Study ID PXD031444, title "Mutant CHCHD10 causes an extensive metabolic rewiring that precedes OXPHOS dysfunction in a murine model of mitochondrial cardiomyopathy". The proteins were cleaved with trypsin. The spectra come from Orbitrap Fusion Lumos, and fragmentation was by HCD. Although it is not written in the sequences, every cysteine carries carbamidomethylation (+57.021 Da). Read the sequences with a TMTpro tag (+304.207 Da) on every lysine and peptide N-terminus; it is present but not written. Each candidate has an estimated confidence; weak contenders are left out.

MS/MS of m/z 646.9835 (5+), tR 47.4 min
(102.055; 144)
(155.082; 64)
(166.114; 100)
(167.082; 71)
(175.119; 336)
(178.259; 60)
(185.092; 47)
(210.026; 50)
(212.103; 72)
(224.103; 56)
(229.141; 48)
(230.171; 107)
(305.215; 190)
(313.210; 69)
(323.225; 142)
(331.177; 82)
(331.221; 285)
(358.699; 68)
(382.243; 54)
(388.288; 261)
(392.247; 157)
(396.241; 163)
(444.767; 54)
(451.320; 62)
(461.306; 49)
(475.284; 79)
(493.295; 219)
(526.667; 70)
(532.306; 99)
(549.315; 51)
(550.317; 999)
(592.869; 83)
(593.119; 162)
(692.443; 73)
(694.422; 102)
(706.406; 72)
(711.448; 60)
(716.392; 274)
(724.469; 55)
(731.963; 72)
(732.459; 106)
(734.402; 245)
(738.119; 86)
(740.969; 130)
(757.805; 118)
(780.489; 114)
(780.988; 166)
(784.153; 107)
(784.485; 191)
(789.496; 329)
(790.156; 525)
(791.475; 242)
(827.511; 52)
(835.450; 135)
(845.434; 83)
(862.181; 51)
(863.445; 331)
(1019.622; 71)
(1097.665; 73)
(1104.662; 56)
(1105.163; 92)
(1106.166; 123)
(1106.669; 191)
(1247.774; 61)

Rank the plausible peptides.
STGPSEPGGFKPPPKPVIVDRR
Certainty: 0.99

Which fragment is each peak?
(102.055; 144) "imm(E)"
(155.082; 64) "int(GP)"
(166.114; 100) "y2^2+"
(167.082; 71) "int(PS-H2O)"
(175.119; 336) "y1"
(178.259; 60) "?"
(185.092; 47) "int(PS)"
(210.026; 50) "?"
(212.103; 72) "int(PGG)"
(224.103; 56) "?"
(229.141; 48) "?"
(230.171; 107) "?"
(305.215; 190) "cleaved tag"
(313.210; 69) "y2-H2O"
(323.225; 142) "?"
(331.177; 82) "?"
(331.221; 285) "y2"
(358.699; 68) "?"
(382.243; 54) "?"
(388.288; 261) "?"
(392.247; 157) "b1"
(396.241; 163) "?"
(444.767; 54) "?"
(451.320; 62) "?"
(461.306; 49) "?"
(475.284; 79) "b2-H2O"
(493.295; 219) "b2"
(526.667; 70) "y11^3+"
(532.306; 99) "b3-H2O"
(549.315; 51) "?"
(550.317; 999) "b3"
(592.869; 83) "?"
(593.119; 162) "?"
(692.443; 73) "y9^2+"
(694.422; 102) "int(GGFK)"
(706.406; 72) "a5"
(711.448; 60) "?"
(716.392; 274) "b5-H2O"
(724.469; 55) "int(KPPP)"
(731.963; 72) "y10-H2O^2+"
(732.459; 106) "y10-NH3^2+"
(734.402; 245) "b5"
(738.119; 86) "?"
(740.969; 130) "y10^2+"
(757.805; 118) "y15^3+"
(780.489; 114) "y11-H2O^2+"
(780.988; 166) "y11-NH3^2+"
(784.153; 107) "?"
(784.485; 191) "?"
(789.496; 329) "y11^2+"
(790.156; 525) "y16^3+"
(791.475; 242) "int(PGGFK)"
(827.511; 52) "?"
(835.450; 135) "a6"
(845.434; 83) "b6-H2O"
(862.181; 51) "y18^3+"
(863.445; 331) "b6"
(1019.622; 71) "?"
(1097.665; 73) "?"
(1104.662; 56) "?"
(1105.163; 92) "?"
(1106.166; 123) "?"
(1106.669; 191) "?"
(1247.774; 61) "?"

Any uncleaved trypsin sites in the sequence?
1: after R21.